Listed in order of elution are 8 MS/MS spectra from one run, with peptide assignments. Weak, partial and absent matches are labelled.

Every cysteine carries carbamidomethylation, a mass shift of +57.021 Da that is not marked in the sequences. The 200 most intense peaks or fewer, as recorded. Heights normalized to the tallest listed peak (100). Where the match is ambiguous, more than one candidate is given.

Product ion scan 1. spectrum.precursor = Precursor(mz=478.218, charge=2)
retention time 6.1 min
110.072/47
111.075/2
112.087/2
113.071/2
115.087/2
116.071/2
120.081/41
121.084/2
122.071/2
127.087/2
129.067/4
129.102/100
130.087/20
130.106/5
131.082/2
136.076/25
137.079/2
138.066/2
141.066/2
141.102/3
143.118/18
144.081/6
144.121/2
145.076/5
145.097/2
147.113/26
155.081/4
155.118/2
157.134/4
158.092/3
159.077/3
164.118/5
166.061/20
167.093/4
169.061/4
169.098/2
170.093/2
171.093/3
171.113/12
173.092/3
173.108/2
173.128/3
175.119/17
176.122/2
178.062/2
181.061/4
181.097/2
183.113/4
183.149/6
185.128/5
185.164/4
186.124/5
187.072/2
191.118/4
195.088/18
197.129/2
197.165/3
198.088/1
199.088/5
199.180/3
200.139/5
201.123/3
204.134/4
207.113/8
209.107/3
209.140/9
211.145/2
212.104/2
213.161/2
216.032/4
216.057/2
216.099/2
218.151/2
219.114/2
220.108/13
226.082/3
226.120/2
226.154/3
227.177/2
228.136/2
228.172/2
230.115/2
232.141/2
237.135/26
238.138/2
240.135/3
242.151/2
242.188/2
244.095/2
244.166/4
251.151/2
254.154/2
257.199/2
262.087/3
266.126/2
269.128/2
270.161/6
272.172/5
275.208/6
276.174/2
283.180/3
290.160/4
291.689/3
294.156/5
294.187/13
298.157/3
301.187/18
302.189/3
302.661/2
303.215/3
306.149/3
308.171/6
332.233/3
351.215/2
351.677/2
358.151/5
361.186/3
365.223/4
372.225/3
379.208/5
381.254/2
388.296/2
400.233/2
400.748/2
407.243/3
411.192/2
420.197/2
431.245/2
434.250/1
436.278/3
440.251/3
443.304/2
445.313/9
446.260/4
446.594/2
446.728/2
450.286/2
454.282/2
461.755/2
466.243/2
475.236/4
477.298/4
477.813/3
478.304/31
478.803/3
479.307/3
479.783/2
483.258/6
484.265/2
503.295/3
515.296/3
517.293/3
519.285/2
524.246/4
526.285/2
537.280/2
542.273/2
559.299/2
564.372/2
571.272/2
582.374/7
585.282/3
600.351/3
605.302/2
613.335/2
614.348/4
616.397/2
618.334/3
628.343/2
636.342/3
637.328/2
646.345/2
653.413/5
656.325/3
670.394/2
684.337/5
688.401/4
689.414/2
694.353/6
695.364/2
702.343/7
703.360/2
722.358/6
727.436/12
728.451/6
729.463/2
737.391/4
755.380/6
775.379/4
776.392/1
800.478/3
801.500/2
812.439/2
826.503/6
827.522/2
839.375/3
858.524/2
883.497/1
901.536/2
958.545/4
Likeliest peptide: unassigned

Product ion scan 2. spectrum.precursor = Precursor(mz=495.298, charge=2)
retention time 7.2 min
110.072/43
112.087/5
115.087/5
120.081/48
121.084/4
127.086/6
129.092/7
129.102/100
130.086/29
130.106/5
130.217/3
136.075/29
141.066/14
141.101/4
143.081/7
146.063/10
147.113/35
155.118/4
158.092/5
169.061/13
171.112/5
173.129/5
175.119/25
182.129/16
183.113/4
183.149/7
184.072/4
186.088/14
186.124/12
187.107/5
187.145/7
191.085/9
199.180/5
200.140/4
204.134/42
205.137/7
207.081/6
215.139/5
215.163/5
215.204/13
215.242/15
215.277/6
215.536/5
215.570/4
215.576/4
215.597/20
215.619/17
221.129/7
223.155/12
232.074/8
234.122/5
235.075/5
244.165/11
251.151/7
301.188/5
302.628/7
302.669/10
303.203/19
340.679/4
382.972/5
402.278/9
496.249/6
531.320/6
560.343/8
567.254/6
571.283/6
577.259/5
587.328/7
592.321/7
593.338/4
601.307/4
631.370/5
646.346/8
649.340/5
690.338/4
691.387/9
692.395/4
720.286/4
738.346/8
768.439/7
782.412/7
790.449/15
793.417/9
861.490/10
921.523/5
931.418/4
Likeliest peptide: KAVVLW[Trp->Kynurenin]NR, probability 40%; alternatively anything else, probability 60%
Marked peaks:
| m/z | ion |
|---|---|
| 175.119 | y1 |
| 592.321 | y4 |
| 691.387 | y5 |
| 790.449 | y6 |
| 861.490 | y7 |
| 200.140 | b2 |
| 158.092 | y1-NH3 |
| 182.129 | b2-H2O |
| 183.113 | b2-NH3 |
| 112.087 | R-NH3 immonium |
| 692.395 | y5 M+1 |

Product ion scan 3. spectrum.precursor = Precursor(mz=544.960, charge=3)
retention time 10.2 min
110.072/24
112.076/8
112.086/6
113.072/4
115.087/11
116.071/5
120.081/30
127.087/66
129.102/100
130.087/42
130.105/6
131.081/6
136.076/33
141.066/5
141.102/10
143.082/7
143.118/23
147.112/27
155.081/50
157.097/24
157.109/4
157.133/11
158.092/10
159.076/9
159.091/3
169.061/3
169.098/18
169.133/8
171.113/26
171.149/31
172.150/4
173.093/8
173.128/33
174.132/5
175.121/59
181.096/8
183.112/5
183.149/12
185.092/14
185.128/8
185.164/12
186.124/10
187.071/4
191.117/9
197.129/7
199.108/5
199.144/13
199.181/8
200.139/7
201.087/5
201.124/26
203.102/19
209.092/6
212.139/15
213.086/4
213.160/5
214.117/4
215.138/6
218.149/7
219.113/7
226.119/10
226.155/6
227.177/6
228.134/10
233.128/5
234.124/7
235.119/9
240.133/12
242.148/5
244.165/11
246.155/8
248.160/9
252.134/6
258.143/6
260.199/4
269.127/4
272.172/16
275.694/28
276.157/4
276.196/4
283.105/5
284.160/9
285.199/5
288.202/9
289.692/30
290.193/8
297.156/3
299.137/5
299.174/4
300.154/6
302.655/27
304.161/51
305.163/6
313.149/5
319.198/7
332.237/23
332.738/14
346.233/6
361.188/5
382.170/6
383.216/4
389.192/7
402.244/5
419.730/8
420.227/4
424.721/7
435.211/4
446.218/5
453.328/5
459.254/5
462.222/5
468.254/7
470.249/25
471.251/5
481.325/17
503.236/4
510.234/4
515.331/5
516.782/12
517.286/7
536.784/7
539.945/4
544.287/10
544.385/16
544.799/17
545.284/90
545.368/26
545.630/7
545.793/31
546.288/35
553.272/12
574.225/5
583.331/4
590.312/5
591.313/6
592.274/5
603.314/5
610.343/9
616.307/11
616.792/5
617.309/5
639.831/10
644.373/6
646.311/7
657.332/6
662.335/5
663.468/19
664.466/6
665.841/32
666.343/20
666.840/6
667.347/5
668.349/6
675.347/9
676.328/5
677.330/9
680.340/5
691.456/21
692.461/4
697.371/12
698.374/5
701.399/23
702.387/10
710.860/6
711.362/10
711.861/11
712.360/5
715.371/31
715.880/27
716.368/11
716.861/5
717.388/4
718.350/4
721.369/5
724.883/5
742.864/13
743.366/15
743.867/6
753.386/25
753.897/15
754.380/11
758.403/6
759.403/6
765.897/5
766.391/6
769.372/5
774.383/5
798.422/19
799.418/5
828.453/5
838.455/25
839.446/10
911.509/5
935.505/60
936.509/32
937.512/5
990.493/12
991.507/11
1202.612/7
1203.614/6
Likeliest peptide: VAT[Formyl]PAQAQEVHANLR, probability 30%; alternatively [Formyl]-VATPAQAQEVHANLR, probability 10%; alternatively anything else, probability 60%
Positional isomers that this scan does not fully resolve.
Marked peaks for the first candidate:
| m/z | ion |
|---|---|
| 175.121 | y1 |
| 288.202 | y2 |
| 402.244 | y3 |
| 610.343 | y5 |
| 838.455 | y7 |
| 419.730 | y7++ |
| 171.113 | b2 |
| 300.154 | b3 |
| 616.307 | b12++ |
| 157.109 | y1-H2O |
| 158.092 | y1-NH3 |
| 143.118 | a2 |
| 110.072 | H immonium |
| 112.086 | R-NH3 immonium |

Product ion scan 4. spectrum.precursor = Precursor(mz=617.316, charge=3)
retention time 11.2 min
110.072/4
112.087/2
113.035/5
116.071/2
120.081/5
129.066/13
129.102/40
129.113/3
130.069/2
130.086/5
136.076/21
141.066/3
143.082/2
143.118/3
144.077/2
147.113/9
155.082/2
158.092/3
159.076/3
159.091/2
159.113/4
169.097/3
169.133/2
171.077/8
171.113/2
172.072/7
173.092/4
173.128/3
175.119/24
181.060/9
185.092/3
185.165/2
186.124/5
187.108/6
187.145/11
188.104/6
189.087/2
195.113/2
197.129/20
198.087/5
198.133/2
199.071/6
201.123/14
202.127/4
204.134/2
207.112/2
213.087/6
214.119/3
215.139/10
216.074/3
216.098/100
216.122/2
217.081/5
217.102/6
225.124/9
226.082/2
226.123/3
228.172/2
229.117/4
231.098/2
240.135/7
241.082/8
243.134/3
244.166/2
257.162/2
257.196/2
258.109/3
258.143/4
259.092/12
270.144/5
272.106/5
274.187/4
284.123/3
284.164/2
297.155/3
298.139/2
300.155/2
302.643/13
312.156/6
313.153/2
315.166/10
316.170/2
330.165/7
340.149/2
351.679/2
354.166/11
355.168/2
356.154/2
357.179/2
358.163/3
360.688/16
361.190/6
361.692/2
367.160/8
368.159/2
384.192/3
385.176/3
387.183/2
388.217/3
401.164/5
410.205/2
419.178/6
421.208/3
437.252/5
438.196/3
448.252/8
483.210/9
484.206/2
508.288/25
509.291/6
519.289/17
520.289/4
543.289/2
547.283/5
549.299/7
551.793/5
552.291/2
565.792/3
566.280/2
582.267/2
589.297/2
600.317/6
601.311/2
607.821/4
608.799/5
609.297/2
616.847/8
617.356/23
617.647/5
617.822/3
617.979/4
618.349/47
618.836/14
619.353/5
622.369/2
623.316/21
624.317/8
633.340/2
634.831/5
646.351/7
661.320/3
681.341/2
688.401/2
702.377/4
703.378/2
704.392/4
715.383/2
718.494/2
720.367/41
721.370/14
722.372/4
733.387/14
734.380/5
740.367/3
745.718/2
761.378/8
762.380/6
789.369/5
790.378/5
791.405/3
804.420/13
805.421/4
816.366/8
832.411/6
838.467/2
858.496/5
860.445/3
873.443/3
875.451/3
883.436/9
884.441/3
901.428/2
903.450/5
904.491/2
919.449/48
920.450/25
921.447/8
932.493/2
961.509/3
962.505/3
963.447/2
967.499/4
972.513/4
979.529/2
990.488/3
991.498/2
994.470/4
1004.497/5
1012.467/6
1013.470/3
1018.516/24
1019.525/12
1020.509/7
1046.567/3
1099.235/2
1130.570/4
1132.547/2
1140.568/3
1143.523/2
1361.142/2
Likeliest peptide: ELE[Dehydrated]EVKKEYPDAYVR, probability 45%; alternatively ELEE[Dehydrated]VKKEYPDAYVR, probability 40%; alternatively anything else, probability 15%
Positional isomers that this scan does not fully resolve.
Marked peaks for the first candidate:
| m/z | ion |
|---|---|
| 175.119 | y1 |
| 274.187 | y2 |
| 437.252 | y3 |
| 508.288 | y4 |
| 623.316 | y5 |
| 312.156 | y5++ |
| 720.367 | y6 |
| 360.688 | y6++ |
| 883.436 | y7 |
| 1012.467 | y8 |
| 1140.568 | y9 |
| 634.831 | y10++ |
| 243.134 | b2 |
| 354.166 | b3 |
| 483.210 | b4 |
| 838.467 | b7 |
| 967.499 | b8 |
| 1130.570 | b9 |
| 565.792 | b9++ |
| 158.092 | y1-NH3 |
| 257.162 | y2-NH3 |
| 351.679 | y6-H2O++ |
| 994.470 | y8-H2O |
| 740.367 | y12-NH3++ |
| 225.124 | b2-H2O |
| 215.139 | a2 |
| 284.123 | PDA internal |
| 340.149 | E[Dehydrated]EV internal |
| 421.208 | KEY internal |
| 549.299 | KKEY internal |
| 112.087 | R-NH3 immonium |
| 129.113 | R immonium |
| 136.076 | Y immonium |
| 355.168 | b3 M+1 |
| 361.190 | y6++ M+1 |
| 361.692 | y6++ M+2 |
| 509.291 | y4 M+1 |
| 624.317 | y5 M+1 |
| 721.370 | y6 M+1 |
| 722.372 | y6 M+2 |
| 884.441 | y7 M+1 |
| 1013.470 | y8 M+1 |

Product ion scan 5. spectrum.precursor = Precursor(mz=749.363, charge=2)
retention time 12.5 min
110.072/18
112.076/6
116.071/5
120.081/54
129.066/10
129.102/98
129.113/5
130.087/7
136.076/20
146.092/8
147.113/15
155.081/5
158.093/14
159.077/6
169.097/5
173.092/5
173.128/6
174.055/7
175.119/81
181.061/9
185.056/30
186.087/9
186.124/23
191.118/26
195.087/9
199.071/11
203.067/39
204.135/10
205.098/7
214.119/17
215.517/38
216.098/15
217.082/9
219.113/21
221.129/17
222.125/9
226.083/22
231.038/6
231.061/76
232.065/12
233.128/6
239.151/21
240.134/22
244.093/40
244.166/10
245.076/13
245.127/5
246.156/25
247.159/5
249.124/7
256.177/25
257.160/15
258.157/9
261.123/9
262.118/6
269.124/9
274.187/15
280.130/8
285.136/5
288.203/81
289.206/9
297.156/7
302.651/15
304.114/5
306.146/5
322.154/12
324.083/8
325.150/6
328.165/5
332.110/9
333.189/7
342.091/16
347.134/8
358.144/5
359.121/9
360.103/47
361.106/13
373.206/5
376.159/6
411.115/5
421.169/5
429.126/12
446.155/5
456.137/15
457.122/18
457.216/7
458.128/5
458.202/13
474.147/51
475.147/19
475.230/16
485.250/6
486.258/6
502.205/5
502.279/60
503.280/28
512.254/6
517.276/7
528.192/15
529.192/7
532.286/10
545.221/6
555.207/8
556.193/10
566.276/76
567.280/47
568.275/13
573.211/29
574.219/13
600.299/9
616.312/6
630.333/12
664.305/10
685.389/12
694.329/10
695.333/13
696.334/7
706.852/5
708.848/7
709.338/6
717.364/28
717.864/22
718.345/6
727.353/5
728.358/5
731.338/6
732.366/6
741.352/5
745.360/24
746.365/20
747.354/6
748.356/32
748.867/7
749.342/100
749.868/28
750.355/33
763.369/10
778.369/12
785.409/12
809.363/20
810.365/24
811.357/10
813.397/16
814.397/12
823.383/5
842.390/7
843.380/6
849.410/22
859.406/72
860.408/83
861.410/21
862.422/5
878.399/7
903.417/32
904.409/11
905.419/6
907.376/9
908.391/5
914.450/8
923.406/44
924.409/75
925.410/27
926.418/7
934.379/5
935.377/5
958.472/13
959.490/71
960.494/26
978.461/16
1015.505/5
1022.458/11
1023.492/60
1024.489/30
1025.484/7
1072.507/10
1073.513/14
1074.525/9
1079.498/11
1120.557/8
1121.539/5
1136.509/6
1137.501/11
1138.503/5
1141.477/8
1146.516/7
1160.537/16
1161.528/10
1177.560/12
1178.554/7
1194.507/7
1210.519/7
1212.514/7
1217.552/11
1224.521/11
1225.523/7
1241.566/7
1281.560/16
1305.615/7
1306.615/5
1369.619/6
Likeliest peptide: KQW[Dioxidation]PYVM[Oxidation]NDLR, probability 90%
Molecular formula: C66H100N18O20S
Theoretical neutral mass: 1496.7082 Da
Stretches of unproven order: P4-Y5, N8-D9
Marked peaks:
| m/z | ion |
|---|---|
| 175.119 | y1 |
| 288.203 | y2 |
| 517.276 | y4 |
| 664.305 | y5 |
| 763.369 | y6 |
| 1023.492 | y8 |
| 512.254 | y8++ |
| 1241.566 | y9 |
| 1369.619 | y10 |
| 257.160 | b2 |
| 475.230 | b3 |
| 1210.519 | b9 |
| 158.093 | y1-NH3 |
| 745.360 | y6-H2O |
| 959.490 | y8-CH4SO |
| 1177.560 | y9-CH4SO |
| 1305.615 | y10-CH4SO |
| 239.151 | b2-H2O |
| 240.134 | b2-NH3 |
| 457.216 | b3-H2O |
| 458.202 | b3-NH3 |
| 1146.516 | b9-CH4SO |
| 717.364 | prec-CH4SO++ |
| 129.113 | R immonium |
| 136.076 | Y immonium |
| 289.206 | y2 M+1 |
| 717.864 | prec-CH4SO++ M+1 |
| 746.365 | y6-H2O M+1 |
| 960.494 | y8-CH4SO M+1 |
| 1024.489 | y8 M+1 |
| 1025.484 | y8 M+2 |
| 1178.554 | y9-CH4SO M+1 |
| 1306.615 | y10-CH4SO M+1 |

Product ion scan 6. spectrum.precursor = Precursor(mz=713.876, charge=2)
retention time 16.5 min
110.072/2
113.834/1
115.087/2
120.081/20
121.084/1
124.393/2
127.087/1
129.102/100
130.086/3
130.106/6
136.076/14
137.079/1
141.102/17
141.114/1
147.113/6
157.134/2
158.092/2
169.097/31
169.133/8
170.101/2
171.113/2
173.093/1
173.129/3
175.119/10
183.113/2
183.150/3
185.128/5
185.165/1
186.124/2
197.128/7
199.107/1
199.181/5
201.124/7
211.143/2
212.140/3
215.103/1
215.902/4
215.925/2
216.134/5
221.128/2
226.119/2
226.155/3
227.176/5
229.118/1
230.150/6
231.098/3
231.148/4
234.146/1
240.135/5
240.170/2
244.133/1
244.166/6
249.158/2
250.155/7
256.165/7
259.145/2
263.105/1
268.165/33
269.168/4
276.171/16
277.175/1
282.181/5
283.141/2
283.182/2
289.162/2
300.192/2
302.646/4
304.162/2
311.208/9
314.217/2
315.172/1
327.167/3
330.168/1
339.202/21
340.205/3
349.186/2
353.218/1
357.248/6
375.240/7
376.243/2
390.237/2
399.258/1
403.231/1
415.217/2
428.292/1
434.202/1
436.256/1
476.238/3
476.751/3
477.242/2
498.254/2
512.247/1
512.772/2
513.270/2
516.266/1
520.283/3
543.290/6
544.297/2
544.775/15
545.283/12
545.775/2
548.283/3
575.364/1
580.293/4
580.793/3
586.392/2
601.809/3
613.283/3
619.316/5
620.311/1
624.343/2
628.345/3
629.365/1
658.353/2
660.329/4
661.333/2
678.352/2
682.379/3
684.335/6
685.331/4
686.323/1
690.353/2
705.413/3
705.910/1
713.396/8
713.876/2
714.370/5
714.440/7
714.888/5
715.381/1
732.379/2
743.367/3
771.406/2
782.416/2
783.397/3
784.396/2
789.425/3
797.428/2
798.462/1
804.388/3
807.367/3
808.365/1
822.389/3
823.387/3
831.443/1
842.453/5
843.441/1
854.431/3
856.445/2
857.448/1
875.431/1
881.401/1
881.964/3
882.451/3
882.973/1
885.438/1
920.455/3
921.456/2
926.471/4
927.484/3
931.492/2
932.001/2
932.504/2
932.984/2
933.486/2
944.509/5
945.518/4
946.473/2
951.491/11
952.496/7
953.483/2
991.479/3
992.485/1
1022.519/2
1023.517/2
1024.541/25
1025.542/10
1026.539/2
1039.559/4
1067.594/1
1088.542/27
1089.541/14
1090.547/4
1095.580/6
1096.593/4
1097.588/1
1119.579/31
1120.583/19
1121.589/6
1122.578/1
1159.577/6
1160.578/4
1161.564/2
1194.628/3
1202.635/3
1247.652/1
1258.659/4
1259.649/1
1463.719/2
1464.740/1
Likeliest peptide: APVAPALM[Oxidation]DAAVER, probability 99%
Molecular formula: C61H103N17O20S
Theoretical neutral mass: 1425.7286 Da
Stretches of unproven order: D9-A10
Marked peaks:
| m/z | ion |
|---|---|
| 175.119 | y1 |
| 304.162 | y2 |
| 403.231 | y3 |
| 660.329 | y6 |
| 807.367 | y7 |
| 920.455 | y8 |
| 991.479 | y9 |
| 1088.542 | y10 |
| 544.775 | y10++ |
| 1159.577 | y11 |
| 580.293 | y11++ |
| 1258.659 | y12 |
| 678.352 | y13++ |
| 169.097 | b2 |
| 268.165 | b3 |
| 339.202 | b4 |
| 436.256 | b5 |
| 953.483 | b10 |
| 158.092 | y1-NH3 |
| 743.367 | y7-CH4SO |
| 927.484 | y9-CH4SO |
| 1024.541 | y10-CH4SO |
| 512.772 | y10-CH4SO++ |
| 1095.580 | y11-CH4SO |
| 250.155 | b3-H2O |
| 141.102 | a2 |
| 240.170 | a3 |
| 311.208 | a4 |
| 713.876 | prec++ |
| 240.135 | APA internal |
| 282.181 | PAL internal |
| 353.218 | APAL internal |
| 170.101 | b2 M+1 |
| 269.168 | b3 M+1 |
| 283.182 | PAL internal M+1 |
| 340.205 | b4 M+1 |
| 513.270 | y10-CH4SO++ M+1 |
| 580.793 | y11++ M+1 |
| 661.333 | y6 M+1 |
| 808.365 | y7 M+1 |
| 921.456 | y8 M+1 |
| 992.485 | y9 M+1 |
| 1025.542 | y10-CH4SO M+1 |
| 1026.539 | y10-CH4SO M+2 |
| 1089.541 | y10 M+1 |
| 1090.547 | y10 M+2 |
| 1160.578 | y11 M+1 |

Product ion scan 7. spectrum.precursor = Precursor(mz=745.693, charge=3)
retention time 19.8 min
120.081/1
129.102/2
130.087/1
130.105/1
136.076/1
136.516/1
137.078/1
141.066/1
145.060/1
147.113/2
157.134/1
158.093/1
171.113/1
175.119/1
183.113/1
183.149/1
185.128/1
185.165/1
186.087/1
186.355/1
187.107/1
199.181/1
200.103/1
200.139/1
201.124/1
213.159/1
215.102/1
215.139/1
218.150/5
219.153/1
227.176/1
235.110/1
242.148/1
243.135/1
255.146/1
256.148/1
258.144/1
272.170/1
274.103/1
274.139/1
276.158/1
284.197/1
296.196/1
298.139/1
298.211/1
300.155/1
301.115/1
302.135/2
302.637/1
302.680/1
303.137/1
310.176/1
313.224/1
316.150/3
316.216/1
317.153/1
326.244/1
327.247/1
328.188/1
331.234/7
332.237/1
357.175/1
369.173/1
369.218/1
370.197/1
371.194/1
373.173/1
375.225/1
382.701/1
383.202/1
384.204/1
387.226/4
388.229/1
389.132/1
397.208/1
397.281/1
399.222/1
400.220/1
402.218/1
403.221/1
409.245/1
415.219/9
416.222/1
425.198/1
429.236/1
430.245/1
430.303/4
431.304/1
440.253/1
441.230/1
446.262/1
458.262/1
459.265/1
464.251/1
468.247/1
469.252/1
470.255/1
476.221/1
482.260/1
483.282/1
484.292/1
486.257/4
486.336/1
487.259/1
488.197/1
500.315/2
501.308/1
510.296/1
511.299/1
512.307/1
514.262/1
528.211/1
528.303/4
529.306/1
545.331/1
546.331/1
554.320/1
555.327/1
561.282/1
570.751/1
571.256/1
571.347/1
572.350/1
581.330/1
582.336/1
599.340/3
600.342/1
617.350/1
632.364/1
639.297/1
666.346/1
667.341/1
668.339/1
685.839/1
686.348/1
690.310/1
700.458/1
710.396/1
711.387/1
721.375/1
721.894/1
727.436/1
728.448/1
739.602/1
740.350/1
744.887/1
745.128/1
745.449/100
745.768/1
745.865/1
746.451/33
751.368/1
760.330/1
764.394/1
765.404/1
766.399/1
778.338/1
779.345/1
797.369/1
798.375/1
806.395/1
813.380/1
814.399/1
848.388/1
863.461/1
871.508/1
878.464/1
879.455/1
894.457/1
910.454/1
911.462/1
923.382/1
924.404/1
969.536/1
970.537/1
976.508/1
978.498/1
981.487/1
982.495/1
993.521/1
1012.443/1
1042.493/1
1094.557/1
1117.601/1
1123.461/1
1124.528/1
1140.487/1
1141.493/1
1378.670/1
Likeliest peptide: EYDKGNAYAQIAIGTDDVYK picked at isotope +1, probability 90%
Molecular formula: C99H148N24O35
Theoretical neutral mass: 2233.0539 Da
Stretches of unproven order: E1-N6, Y8-A9
Marked peaks:
| m/z | ion |
|---|---|
| 147.113 | y1 |
| 310.176 | y2 |
| 409.245 | y3 |
| 639.297 | y5 |
| 740.350 | y6 |
| 797.369 | y7 |
| 910.454 | y8 |
| 981.487 | y9 |
| 1094.557 | y10 |
| 764.394 | y14++ |
| 778.338 | b7 |
| 1012.443 | b9 |
| 1140.487 | b10 |
| 570.751 | b10++ |
| 129.102 | y1-H2O |
| 130.087 | y1-NH3 |
| 760.330 | b7-H2O |
| 923.382 | b8-H2O |
| 1123.461 | b10-NH3 |
| 136.076 | Y immonium |
| 130.105 | y1-H2O M+1 |
| 137.078 | Y immonium M+1 |
| 571.256 | b10++ M+1 |
| 779.345 | b7 M+1 |
| 798.375 | y7 M+1 |
| 911.462 | y8 M+1 |
| 982.495 | y9 M+1 |
| 1141.493 | b10 M+1 |

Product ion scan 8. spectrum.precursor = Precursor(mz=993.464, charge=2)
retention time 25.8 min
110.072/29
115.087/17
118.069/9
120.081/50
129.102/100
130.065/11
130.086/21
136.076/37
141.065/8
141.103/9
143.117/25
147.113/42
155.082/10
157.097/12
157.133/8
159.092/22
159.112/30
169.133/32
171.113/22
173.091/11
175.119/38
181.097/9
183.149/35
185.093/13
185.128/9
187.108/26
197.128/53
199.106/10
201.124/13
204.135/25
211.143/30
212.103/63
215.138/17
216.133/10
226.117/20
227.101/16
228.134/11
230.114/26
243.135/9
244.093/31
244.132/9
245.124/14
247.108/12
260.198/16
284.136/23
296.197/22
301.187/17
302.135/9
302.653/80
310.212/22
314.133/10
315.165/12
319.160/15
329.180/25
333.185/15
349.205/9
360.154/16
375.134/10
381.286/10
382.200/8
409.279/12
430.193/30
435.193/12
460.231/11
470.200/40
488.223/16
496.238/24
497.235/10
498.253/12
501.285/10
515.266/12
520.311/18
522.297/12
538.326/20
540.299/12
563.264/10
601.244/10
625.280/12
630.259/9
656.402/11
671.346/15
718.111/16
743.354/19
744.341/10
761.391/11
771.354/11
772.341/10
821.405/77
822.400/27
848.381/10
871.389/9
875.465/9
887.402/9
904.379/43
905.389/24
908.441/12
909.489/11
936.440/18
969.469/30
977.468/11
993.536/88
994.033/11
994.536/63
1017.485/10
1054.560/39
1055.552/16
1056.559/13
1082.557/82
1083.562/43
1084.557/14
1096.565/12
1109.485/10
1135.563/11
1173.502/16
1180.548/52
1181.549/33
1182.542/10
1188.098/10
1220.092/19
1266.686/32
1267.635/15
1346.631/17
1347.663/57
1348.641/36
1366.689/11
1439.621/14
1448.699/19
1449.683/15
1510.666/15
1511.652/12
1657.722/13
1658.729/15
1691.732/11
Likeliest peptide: GTAVFAS[Formyl]GSPFDPVEYEGK, probability 45%; alternatively GTAVFASGS[Formyl]PFDPVEYEGK, probability 45%
Positional isomers that this scan does not fully resolve.
Marked peaks for the first candidate:
| m/z | ion |
|---|---|
| 147.113 | y1 |
| 204.135 | y2 |
| 496.238 | y4 |
| 625.280 | y5 |
| 821.405 | y7 |
| 936.440 | y8 |
| 1180.548 | y10 |
| 1439.621 | y13 |
| 1510.666 | y14 |
| 1657.722 | y15 |
| 230.114 | b3 |
| 329.180 | b4 |
| 129.102 | y1-H2O |
| 130.086 | y1-NH3 |
| 187.108 | y2-NH3 |
| 315.165 | y3-H2O |
| 141.065 | b2-H2O |
| 212.103 | b3-H2O |
| 301.187 | a4 |
| 244.093 | AS[Formyl]G internal |
| 360.154 | PFD internal |
| 120.081 | F immonium |
| 136.076 | Y immonium |
| 1181.549 | y10 M+1 |
| 1182.542 | y10 M+2 |
| 1658.729 | y15 M+1 |

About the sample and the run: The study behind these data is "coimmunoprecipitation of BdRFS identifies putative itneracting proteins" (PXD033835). This one is from Brachypodium distachyon. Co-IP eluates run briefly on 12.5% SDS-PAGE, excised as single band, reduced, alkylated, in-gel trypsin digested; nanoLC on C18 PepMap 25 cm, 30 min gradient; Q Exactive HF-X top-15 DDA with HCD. enzyme=trypsin. The fragments were produced by HCD.